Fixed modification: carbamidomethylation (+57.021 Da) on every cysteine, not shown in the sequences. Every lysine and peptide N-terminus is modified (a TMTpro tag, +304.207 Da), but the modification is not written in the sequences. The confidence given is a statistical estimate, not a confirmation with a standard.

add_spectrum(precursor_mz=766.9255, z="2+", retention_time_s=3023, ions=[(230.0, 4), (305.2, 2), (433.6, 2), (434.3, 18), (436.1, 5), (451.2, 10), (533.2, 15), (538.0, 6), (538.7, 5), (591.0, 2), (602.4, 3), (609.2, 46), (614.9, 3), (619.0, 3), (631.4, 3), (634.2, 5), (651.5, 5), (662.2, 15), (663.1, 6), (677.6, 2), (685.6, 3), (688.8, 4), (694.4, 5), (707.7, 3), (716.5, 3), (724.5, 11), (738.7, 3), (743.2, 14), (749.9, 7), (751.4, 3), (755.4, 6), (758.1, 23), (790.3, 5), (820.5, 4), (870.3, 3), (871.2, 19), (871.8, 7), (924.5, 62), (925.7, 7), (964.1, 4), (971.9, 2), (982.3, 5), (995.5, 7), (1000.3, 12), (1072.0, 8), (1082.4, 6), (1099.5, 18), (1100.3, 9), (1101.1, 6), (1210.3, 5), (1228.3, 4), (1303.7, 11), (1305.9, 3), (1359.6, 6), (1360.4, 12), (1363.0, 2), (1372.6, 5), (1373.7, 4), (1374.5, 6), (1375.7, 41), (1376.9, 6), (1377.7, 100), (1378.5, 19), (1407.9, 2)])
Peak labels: {"y1 +K": 451.2, "y3 +AS": 609.2, "y4 +D": 724.5, "y5 +F": 871.2, "y5^2": 436.1, "y6 +E": 1000.3, "y7 +V": 1099.5, "b2 +EV": 533.2, "b3 +E": 662.2, "b5 +FD": 924.5, "b6 +A": 995.5, "a3": 634.2, "b1 or y1-NH3": 434.3, "prec-H2O^2": 758.1, "b3 13C": 663.1, "b5 13C": 925.7, "y7 13C": 1100.3}
First choice: EVEFDASK
Certainty: confident, 99%
PTMs: only the fixed ones; Chemical formula: C56[13C]14H111N11[15N]4O22; Calculated monoisotopic mass: 1531.8379 Da; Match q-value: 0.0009; Organism: Homo sapiens; Observed mass: 1531.836 Da

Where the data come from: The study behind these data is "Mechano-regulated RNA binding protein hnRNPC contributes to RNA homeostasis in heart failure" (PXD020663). The sample is from Homo sapiens. Protein cleavage by trypsin. Spectra from Orbitrap Fusion Lumos, fragmentation method CID. Fragment m/z values are accurate only to about 0.5.